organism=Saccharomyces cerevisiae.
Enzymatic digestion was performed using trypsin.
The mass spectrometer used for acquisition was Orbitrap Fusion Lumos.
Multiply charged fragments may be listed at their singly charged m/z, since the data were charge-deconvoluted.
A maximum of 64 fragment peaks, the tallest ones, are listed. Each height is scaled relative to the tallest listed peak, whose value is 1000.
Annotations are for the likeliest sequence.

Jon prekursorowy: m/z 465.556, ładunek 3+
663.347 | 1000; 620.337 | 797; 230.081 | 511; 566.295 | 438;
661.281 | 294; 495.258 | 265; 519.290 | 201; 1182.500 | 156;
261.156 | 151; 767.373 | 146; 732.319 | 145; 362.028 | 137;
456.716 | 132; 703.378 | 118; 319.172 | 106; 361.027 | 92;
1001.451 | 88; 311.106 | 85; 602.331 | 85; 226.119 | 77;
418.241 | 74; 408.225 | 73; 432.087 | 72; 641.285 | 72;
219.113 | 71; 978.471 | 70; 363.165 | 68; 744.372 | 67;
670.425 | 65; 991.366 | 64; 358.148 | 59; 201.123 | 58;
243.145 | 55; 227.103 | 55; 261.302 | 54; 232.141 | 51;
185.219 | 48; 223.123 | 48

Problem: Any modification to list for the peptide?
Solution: No reportable modification.

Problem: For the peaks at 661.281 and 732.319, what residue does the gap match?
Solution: A gap of 71.038 fits alanine (A), residue mass 71.037.

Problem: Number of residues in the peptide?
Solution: Residue count: 13.

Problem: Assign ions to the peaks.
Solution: y2 +NK at 261.156 | y3 +F at 408.225 | y4 +S at 495.258 | y5 +A at 566.295 | y6 +P at 663.347 | b6 at 661.281 | b7 +A at 732.319 | y2-18 at 243.145 | b7-17^2 at 358.148

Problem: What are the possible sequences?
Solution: SSDKENAPASFNK
Conf.: very strong, 99%
Close rivals: nothing close

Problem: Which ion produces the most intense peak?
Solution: The identity of the m/z 663.347 peak is y6: the last 6 residues (PASFNK), charge 1+.